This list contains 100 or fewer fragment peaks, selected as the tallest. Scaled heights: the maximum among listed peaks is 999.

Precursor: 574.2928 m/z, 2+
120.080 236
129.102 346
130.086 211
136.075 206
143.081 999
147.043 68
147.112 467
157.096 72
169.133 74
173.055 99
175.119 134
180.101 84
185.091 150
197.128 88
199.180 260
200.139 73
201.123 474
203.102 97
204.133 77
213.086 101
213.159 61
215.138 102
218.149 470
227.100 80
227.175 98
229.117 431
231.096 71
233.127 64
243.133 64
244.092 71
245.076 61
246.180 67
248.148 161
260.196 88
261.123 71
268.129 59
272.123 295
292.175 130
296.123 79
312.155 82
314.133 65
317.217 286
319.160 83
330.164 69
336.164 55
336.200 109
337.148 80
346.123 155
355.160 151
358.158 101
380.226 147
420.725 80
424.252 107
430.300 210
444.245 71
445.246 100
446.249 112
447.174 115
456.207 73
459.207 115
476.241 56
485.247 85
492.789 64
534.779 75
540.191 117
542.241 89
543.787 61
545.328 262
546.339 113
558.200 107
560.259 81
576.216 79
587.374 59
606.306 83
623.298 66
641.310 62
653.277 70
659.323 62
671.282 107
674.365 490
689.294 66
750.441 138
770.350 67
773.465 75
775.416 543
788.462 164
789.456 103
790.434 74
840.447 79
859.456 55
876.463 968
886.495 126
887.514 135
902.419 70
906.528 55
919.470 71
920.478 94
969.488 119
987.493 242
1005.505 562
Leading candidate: (carb)-VETTEDLVAK
Conf.: 0.99
PTMs: carbamylation on the N-terminus | Elemental formula: C48H82N12O20 | Calculated monoisotopic mass: 1146.5768 Da | Precursor error: -5.0 ppm | Explained intensity: 56% | Protein's organism: Homo sapiens | Neutral mass: 1146.571 Da | Residues the ladder does not order: none
Peaks accounted for:
y1-H2O+: 129.10
y1-NH3+: 130.09
b1+: 143.08
y1+: 147.11
int. TT-H2O: 185.09
y2-H2O+: 200.14
y2-NH3+: 201.12
int. TT: 203.10
int. ET-H2O: 213.09
int. LV: 213.16
y2+: 218.15
int. DL: 229.12
int. ET: 231.10
int. ED: 245.08
b2+: 272.12
y3+: 317.22
int. TED: 346.12
b3-H2O+: 355.16
int. EDL: 358.16
y4+: 430.30
b4-H2O+: 456.21
int. TEDL: 459.21
y5+: 545.33
y6+: 674.37
y7+: 775.42
y8+: 876.46
y9-H2O+: 987.49
y9+: 1005.51

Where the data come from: The sample material stems from Homo sapiens. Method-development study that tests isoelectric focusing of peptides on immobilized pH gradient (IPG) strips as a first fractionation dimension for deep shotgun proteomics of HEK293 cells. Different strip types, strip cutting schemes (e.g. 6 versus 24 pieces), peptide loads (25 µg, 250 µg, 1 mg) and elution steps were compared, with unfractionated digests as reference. Sample conditions: run type: fraction series; strain: HEK293; material: cells; dose: 1 mg peptide; fraction: 01. Proteolysis was carried out with trypsin. The data were collected using HCD fragmentation.